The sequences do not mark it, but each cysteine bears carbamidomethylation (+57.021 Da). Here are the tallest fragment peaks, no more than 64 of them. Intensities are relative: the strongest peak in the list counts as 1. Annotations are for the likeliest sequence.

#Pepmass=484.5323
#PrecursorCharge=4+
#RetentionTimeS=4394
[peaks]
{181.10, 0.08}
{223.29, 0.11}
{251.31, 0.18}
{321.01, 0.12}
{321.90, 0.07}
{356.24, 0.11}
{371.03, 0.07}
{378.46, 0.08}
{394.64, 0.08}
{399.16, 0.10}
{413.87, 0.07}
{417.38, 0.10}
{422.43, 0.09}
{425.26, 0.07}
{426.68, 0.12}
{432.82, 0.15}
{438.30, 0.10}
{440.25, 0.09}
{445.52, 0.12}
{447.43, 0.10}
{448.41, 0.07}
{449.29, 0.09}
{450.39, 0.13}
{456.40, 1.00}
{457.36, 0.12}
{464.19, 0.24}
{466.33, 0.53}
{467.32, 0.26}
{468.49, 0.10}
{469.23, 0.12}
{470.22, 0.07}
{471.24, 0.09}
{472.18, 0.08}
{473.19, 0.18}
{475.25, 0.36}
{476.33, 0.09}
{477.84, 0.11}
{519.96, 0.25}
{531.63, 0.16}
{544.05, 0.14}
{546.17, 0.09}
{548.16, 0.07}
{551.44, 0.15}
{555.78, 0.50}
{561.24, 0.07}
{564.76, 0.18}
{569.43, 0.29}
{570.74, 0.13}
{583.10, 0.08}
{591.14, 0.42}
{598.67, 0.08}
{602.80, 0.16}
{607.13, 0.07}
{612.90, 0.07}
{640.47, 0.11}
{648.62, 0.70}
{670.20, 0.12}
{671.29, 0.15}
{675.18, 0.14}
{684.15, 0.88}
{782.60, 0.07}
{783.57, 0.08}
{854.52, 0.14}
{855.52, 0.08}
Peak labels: 519.96 (y8(2+)) | 555.78 (y9(2+)) | 591.14 (y10(2+)) | 648.62 (y11(2+)) | 432.82 (y11(3+)) | 684.15 (y12(2+)) | 854.52 (y15(2+)) | 456.40 (b4) | 569.43 (b5) | 640.47 (b6) | 321.01 (b6(2+)) | 378.46 (b7(2+)) | 413.87 (b8(2+)) | 449.29 (b9(2+)) | 551.44 (b5-18) | 438.30 (b4-18 or y7(2+)) | 457.36 (b4 isotope)
Likeliest peptide: KVDIIADAAYSIFKRPK [confident]
Modified residues: none
Molecular formula: C90H147N23O24
Theoretical neutral mass: 1934.0989 Da
Precursor mass error: +0.6 ppm
Cleavages seen: 7 of 16
Protein's organism: Mus musculus
Precursor neutral mass: 1934.100 Da

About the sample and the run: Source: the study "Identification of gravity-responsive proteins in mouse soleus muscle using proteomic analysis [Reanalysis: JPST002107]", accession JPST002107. The origin of the sample is Mus musculus. Sample conditions: strain: C57BL/6J; material: soleus muscle; treatment: hypergravity. Protease for the digest: trypsin. Instrument for these spectra: LTQ Orbitrap Elite. Fragments were measured at unit resolution, so match them within 0.5 m/z.